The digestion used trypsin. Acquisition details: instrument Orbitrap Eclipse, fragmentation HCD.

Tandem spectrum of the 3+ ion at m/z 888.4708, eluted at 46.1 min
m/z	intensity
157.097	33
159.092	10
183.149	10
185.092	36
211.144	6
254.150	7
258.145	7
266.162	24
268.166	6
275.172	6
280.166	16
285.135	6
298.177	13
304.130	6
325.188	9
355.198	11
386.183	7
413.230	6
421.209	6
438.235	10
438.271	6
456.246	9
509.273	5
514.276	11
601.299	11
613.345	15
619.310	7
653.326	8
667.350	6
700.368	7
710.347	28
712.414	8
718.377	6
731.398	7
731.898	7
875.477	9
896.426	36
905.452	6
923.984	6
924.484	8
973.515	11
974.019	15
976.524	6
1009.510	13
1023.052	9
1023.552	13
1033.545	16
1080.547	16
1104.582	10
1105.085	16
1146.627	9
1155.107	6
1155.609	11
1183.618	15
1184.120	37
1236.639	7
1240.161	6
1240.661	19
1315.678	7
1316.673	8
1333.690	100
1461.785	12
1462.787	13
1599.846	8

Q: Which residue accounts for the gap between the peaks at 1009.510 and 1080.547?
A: The gap equals 71.037 and corresponds to alanine (A), which has a residue mass of 71.037.

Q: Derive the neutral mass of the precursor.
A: The calculation (m/z − 1.00728) × 3 returns 2662.391 Da.

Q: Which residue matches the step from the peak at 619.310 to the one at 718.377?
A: The gap amounts to 99.067; the matching residue is valine (V) at residue mass 99.068.

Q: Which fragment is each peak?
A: a2 157.097; imm. W 159.092; internal-PL-CO 183.149; b2 185.092; internal-PL 211.144; internal-PGV 254.150; y2-NH3 258.145; internal-HK 266.162; internal-PLG 268.166; y2 275.172; b3-H2O 280.166; internal-FH 285.135; b3 298.177; internal-PGVA 325.188; b4 355.198; internal-TFH 386.183; internal-FHK 413.230; internal-GTYV 421.209; b5-H2O 438.235; internal-PGVAI 438.271; b5 456.246; y4 509.273; internal-TFHK 514.276; b6-H2O 601.299; b6 619.310; y6 653.326; y13^2 667.350; b7-H2O 700.368; y7 710.347; b7 718.377; y14^2 731.398; y14^2 M+1 731.898; y8 896.426; y17^2 923.984; y17^2 M+1 924.484; y18^2 973.515; y18^2 M+1 974.019; y9 1009.510; y19^2 1023.052; y19^2 M+1 1023.552; y10 1080.547; y20^2 1104.582; y20^2 M+1 1105.085; y21^2 1155.107; y21^2 M+1 1155.609; y22^2 1183.618; y22^2 M+1 1184.120; y12 1236.639; y23^2 1240.161; y13-H2O 1315.678; y13-NH3 1316.673; y13 1333.690; y14 1461.785; y14 M+1 1462.787

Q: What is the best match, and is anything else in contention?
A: SPLGTYVVTFHKPGVAIWGGSSFQK [firm, 99%]

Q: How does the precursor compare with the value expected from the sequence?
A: Error -0.1 ppm vs. calculated m/z 888.4709.